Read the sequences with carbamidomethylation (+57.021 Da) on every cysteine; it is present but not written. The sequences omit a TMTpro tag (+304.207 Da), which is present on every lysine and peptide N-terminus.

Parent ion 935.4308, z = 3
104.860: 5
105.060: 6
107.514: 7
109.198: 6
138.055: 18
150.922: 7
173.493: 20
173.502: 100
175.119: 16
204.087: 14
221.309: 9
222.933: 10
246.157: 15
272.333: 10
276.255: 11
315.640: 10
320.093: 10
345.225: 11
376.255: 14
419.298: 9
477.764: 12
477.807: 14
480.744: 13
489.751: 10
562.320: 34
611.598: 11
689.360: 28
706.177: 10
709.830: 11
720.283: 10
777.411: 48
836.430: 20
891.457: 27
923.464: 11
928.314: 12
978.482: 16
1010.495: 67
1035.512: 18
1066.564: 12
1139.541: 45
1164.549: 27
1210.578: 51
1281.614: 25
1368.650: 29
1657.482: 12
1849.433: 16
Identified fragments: 175.119 is y1; 246.157 is y2; 345.225 is y3; 689.360 is y6; 836.430 is y7; 923.464 is y8; 1010.495 is y9; 1139.541 is y10; 1210.578 is y11; 1281.614 is y12; 1368.650 is y13; 376.255 is b1; 562.320 is b3; 777.411 is b5; 891.457 is b6; 978.482 is b7; 1035.512 is b8; 1164.549 is b9; 419.298 is a2
Ranking: {"AADSQNSGEGNTSAAESSFSQEVAR": "90%"}
Mods: only the fixed ones
Formula: C106[13C]7H179N33[15N]2O48
Calculated mass: 2803.2817 Da
Share of listed intensity explained: 57%
Bond coverage: 18 of 24
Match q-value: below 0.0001
Source protein: Nucleoprotein TPR (Tpr, F6ZDS4)
Organism: Mus musculus
Stretches of unproven order: A2-D3, S4-Q5, G10-T12, S20-E22

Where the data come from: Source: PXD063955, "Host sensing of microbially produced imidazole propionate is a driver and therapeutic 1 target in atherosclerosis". The sample was taken from Mus musculus. Digestion of the proteins employed trypsin. Instrument = Orbitrap Fusion; fragmentation = HCD.